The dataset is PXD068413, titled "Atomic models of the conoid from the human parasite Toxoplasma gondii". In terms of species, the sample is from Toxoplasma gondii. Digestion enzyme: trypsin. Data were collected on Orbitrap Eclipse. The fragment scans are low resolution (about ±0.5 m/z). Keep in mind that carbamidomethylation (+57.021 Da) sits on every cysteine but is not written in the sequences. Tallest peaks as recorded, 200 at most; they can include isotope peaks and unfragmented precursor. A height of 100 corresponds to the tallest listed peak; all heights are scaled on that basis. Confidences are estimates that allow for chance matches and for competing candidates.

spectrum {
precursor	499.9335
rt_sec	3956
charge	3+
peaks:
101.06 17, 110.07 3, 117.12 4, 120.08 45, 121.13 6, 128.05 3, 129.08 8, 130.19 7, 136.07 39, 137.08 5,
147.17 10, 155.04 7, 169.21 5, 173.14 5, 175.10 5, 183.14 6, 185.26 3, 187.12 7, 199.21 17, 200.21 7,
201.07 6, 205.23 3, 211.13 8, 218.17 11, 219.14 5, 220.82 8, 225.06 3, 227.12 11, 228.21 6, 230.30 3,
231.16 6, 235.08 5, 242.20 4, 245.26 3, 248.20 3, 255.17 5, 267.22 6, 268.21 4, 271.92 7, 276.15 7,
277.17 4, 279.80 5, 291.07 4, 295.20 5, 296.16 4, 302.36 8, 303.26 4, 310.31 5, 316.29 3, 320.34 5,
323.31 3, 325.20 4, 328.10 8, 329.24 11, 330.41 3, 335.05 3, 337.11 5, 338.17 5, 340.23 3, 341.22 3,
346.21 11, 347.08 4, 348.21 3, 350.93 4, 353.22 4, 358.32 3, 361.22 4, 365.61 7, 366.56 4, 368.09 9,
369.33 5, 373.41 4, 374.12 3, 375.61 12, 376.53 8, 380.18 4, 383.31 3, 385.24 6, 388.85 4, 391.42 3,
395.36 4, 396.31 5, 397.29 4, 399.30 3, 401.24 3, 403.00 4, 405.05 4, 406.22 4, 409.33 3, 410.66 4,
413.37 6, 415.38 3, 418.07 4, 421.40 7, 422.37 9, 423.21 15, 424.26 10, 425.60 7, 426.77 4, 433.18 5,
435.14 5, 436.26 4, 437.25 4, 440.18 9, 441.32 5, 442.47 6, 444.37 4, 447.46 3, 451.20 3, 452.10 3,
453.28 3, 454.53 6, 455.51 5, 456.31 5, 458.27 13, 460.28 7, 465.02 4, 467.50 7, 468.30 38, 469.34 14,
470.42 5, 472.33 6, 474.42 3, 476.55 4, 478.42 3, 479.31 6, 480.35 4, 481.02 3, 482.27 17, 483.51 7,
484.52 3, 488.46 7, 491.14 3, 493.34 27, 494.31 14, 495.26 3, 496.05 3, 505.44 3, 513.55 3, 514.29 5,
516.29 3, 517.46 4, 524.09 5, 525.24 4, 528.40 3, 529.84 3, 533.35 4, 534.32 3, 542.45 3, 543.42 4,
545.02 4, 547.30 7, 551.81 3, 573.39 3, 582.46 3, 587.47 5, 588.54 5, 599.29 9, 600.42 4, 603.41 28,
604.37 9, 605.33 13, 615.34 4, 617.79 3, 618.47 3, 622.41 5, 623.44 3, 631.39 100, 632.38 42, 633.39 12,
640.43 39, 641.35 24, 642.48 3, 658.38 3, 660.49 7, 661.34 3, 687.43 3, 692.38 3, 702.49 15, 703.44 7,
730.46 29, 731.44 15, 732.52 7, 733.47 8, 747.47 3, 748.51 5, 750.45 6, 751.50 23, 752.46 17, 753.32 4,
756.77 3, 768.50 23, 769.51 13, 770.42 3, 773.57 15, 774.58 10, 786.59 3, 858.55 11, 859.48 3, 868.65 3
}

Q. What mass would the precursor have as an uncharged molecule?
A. Computed: 1496.779 Da. Method: (m/z − 1.00728) × 3.

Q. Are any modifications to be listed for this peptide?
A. Nope.

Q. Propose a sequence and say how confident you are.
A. DRPVYVQFFQAK
Confidence: high, 99%

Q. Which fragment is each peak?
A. 147.17 y1; 218.17 y2; 346.21 y3; 493.34 y4; 640.43 y5; 768.50 y6; 468.30 b4; 631.39 b5; 730.46 b6; 858.55 b7; 329.24 y3-NH3; 603.41 a5; 120.08 imm. F; 136.07 imm. Y; 469.34 b4 iso1; 632.38 b5 iso1; 731.44 b6 iso1; 769.51 y6 iso1; 859.48 b7 iso1

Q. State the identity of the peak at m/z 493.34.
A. At m/z 493.34: y4, corresponding to the last 4 residues (FQAK), charge 1+.

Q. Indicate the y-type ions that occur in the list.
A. y1, y2, y3, y4, y5 and y6.

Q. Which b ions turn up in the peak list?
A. b4, b5, b6 and b7.

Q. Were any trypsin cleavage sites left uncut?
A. Missed cleavages: none.